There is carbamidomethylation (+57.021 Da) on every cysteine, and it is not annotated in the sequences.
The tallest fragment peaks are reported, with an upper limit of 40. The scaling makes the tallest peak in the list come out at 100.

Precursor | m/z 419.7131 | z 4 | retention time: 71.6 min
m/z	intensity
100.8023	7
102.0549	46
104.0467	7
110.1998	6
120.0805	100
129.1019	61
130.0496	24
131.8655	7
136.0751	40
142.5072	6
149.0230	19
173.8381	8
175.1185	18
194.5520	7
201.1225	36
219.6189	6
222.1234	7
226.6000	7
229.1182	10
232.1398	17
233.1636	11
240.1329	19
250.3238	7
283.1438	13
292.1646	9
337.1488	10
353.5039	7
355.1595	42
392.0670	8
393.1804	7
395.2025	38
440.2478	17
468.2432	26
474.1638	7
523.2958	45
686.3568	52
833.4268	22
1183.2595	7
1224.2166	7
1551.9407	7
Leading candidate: EKDLEDLFYKYGR
Match confidence: 0.99
Modified residues: none; Chemical formula: C77H114N18O24; Monoisotopic mass: 1674.8253 Da; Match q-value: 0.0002; Organism: Homo sapiens
Identified fragments:
102.05,a1+
120.08,imm(F)
136.08,imm(Y)
175.12,y1+
201.12,internal DL-CO
229.12,internal DL
232.14,y2+
240.13,b2-H2O+
292.16,internal YK
355.16,b3-H2O+
395.20,y3+
468.24,b4-H2O+
523.30,y4+
686.36,y5+
833.43,y6+

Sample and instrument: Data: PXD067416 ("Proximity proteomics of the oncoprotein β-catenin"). The sample was obtained from Homo sapiens. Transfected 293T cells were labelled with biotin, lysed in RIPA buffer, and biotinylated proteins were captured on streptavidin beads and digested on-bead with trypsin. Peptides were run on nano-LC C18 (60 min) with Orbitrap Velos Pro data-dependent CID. Sample details: strain: HEK293T; material: cells, streptavidin pull-down of biotinylated proteins; treatment: biotin; dose: 500 µM biotin; time: 3 h biotin labelling; medium: DMEM with 10% fetal bovine serum. Protease: trypsin. The instrument in this experiment was LTQ Orbitrap Velos; ions were fragmented by HCD.